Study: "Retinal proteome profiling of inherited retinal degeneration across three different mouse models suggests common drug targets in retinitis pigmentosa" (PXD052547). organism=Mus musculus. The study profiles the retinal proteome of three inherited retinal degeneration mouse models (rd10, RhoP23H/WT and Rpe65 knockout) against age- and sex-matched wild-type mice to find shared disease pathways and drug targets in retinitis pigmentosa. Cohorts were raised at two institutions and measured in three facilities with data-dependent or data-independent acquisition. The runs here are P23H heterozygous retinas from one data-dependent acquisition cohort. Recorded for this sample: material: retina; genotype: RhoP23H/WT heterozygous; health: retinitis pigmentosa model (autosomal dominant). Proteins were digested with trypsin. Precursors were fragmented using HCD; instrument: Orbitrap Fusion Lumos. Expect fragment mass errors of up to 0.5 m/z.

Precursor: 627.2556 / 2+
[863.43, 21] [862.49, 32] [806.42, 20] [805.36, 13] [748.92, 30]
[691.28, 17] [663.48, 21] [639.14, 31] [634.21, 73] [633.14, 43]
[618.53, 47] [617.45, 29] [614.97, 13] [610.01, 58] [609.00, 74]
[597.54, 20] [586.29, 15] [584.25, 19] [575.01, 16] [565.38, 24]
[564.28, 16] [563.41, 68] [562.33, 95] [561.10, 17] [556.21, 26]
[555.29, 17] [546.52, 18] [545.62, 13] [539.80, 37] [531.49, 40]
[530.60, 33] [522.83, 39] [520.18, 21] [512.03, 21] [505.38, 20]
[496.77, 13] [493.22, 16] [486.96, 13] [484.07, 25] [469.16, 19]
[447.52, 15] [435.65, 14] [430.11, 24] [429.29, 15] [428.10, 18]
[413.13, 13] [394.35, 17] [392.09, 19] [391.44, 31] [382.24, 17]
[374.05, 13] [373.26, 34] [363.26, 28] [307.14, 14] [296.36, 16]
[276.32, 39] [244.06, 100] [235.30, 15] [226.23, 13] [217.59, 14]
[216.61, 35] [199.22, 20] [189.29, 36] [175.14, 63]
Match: SSSEGGDAGNDTR at M+1 (confidence 0.80); or M(+15.99)AATGGGADDESR (confidence 0.15)
Matched peaks for the leading candidate:
175.14,y1 or b2
276.32,y2
363.26,a4
373.26,b4-H2O
391.44,y3 or b4
505.38,y4 or b6
539.80,y11++
562.33,y5
633.14,y6
691.28,b8
805.36,y8
862.49,y9
863.43,y9 iso1